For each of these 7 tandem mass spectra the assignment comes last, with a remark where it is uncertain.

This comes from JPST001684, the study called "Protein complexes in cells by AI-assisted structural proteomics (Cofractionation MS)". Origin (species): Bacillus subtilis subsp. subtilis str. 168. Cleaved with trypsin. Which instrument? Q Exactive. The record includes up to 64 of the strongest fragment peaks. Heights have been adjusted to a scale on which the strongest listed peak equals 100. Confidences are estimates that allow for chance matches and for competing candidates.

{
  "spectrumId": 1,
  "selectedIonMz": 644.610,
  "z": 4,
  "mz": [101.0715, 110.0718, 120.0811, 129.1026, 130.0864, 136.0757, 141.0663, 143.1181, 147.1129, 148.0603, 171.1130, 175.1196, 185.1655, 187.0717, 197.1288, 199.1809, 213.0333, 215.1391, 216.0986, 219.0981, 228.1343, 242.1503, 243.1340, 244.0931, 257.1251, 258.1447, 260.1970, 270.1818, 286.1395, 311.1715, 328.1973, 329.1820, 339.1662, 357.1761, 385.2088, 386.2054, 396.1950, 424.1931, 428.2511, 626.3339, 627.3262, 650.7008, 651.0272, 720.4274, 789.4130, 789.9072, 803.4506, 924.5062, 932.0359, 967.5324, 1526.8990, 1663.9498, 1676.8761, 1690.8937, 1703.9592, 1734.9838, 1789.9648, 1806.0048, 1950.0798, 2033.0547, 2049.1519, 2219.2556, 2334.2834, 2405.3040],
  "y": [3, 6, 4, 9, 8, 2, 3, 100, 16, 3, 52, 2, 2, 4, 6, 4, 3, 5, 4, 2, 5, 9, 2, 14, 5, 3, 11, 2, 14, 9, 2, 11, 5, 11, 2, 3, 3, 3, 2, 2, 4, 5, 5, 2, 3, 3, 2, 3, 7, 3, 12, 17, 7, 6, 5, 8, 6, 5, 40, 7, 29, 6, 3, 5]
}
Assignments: none made
Proposed peptide: no peptide assigned
Observed mass: 2574.411 Da

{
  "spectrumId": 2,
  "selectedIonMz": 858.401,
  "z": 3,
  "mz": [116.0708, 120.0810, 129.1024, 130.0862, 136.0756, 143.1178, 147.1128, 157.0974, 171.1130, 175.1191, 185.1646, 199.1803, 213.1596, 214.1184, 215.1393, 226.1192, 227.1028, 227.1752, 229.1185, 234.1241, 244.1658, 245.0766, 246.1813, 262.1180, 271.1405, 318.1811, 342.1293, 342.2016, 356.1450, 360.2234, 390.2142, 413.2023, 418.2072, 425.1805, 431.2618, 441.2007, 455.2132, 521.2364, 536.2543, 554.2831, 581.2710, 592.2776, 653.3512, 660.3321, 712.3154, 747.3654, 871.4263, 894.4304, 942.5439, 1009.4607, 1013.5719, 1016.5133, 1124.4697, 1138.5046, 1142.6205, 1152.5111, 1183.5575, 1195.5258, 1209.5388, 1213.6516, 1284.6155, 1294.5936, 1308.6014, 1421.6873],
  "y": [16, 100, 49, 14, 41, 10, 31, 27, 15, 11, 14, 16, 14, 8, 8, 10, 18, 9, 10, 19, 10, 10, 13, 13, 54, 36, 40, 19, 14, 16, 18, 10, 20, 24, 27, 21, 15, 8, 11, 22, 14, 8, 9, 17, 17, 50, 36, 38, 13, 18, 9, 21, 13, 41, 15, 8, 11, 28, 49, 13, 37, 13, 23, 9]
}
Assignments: none made
Proposed peptide: no reliable match
Observed mass: 2572.181 Da

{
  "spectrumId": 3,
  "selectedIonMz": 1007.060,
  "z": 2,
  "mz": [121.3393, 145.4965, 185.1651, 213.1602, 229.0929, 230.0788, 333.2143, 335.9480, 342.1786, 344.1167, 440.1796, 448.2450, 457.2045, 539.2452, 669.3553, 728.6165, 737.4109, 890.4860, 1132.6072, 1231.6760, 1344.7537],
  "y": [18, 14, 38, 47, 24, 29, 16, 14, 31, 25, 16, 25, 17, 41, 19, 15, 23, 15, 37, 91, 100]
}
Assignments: none made
Proposed peptide: none found
Observed mass: 2012.105 Da

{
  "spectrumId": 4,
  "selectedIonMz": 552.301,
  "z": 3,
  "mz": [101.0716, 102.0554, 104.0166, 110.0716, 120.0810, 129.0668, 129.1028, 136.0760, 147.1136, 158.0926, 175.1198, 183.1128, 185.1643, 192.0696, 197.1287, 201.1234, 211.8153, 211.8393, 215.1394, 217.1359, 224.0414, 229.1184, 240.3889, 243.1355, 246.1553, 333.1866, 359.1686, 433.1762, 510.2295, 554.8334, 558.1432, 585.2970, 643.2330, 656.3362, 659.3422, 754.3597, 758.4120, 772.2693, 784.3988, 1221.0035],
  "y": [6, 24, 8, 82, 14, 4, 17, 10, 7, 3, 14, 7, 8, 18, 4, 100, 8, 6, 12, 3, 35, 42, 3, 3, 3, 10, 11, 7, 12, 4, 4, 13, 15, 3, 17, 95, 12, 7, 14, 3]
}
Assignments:
ion	m/z
imm Q	101.0716
y1-NH3	158.0926
y1	175.1198
y2	246.1553
b5	585.2970
b6	656.3362
y6	659.3422
y7	758.4120
b7	784.3988
Proposed peptide: R(+14.02)ADLDAQLVADNIAR
Est. probability: 0.15
Other possibilities: RAD(+14.02)LDAQLVADNIAR [0.10]; RADLD(+14.02)AQLVADNIAR [0.10]
Observed mass: 1653.881 Da

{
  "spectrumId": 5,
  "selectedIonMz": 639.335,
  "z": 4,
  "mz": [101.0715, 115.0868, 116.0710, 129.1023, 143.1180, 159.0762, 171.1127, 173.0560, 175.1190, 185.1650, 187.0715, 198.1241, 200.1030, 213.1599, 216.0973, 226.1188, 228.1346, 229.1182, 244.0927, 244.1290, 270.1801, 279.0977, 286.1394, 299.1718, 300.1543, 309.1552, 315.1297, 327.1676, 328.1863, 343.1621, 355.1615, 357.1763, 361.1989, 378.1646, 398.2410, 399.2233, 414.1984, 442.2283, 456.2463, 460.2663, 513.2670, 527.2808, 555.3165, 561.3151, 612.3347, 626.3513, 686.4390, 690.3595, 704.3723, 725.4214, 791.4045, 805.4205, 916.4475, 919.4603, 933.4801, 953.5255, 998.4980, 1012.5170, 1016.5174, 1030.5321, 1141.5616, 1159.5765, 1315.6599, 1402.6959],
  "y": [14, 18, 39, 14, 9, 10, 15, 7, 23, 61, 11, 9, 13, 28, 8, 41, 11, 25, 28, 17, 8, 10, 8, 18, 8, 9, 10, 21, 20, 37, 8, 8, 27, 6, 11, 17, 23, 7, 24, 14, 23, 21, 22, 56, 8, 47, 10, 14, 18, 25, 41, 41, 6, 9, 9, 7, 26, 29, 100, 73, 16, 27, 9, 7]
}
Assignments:
ion	m/z
imm Q	101.0715
AV-CO internal	143.1180
DA-CO internal	159.0762
AV internal	171.1127
DG internal	173.0560
y1	175.1190
a2	185.1650
DA internal	187.0715
PQ-CO internal	198.1241
AQ internal	200.1030
b2	213.1599
QS internal	216.0973
PQ internal	226.1188
GAV internal	228.1346
LD internal	229.1182
DGA internal	244.0927
SGV internal	244.1290
VAV internal	270.1801
LDG internal	286.1394
GAVA internal	299.1718
LDA internal	300.1543
PQT-H2O internal	309.1552
DAQ internal	315.1297
PQT internal	327.1676
b3	328.1863
DGAV internal	343.1621
EPQ internal	355.1615
LDGA internal	357.1763
y2	361.1989
AVLD internal	399.2233
b5	456.2463
y3	460.2663
b6	555.3165
y4	561.3151
b7	626.3513
y5	704.3723
b8	725.4214
y6	805.4205
y7-NH3	916.4475
y7	933.4801
b10	953.5255
y8-H2O	1012.5170
y8	1030.5321
y9-H2O	1141.5616
y9	1159.5765
y11	1315.6599
y12	1402.6959
Proposed peptide: VLDGAVAVLDAQSGVEPQTE(+14.02)TVWR
Est. probability: 0.75
Other possibilities: VLDGAVAVLDAQSGVE(+14.02)PQTETVWR [0.15]
Protein: Elongation factor G (fusA, P80868) | Observed mass: 2553.311 Da

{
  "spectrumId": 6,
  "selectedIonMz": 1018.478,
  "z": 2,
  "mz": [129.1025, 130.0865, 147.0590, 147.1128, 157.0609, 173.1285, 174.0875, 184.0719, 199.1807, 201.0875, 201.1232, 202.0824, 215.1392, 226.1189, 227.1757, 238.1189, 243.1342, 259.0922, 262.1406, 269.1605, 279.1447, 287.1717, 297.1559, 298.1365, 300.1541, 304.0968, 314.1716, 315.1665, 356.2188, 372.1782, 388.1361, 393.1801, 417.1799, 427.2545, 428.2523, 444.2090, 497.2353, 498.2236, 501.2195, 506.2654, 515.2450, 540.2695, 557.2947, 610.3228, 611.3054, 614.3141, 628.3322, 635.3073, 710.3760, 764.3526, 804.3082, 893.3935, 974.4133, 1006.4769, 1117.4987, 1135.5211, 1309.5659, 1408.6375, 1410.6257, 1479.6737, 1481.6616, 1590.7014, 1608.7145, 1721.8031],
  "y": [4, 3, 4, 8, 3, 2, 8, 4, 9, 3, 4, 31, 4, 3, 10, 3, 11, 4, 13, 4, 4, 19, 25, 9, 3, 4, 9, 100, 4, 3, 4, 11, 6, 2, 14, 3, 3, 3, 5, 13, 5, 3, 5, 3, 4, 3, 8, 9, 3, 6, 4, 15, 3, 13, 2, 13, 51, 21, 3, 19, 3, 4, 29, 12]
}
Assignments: none made
Proposed peptide: unknown
Observed mass: 2034.941 Da

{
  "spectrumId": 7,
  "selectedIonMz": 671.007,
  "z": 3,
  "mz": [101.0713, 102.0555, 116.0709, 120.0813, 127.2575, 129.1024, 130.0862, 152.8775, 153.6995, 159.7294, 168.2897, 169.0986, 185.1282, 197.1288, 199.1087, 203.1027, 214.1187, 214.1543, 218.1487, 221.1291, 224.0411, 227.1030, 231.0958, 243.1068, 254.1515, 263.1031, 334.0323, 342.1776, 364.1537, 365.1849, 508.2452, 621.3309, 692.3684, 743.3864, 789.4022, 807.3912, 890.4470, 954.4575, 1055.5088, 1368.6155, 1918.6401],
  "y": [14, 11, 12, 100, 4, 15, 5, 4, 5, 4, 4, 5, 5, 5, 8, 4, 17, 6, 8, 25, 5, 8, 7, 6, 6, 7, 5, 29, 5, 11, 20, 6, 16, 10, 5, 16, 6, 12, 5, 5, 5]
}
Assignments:
ion	m/z
imm Q	101.0713
imm E	102.0555
imm F	120.0813
y1-H2O	129.1024
y1-NH3	130.0862
AI internal	185.1282
TE-CO internal	203.1027
b2	214.1187
y2	218.1487
TE internal	231.0958
NQ internal	243.1068
FD internal	263.1031
b3	342.1776
TFD internal	364.1537
y3	365.1849
y4	508.2452
y5	621.3309
y6	692.3684
y7	807.3912
y16-H2O++	890.4470
y8	954.4575
y9	1055.5088
Proposed peptide: VNQIGTLTETFDAIE(+14.02)M(+15.99)AK
Est. probability: 0.90
Cleavages seen: 10 of 17 | Protein: Enolase (eno, P37869) | Observed mass: 2009.999 Da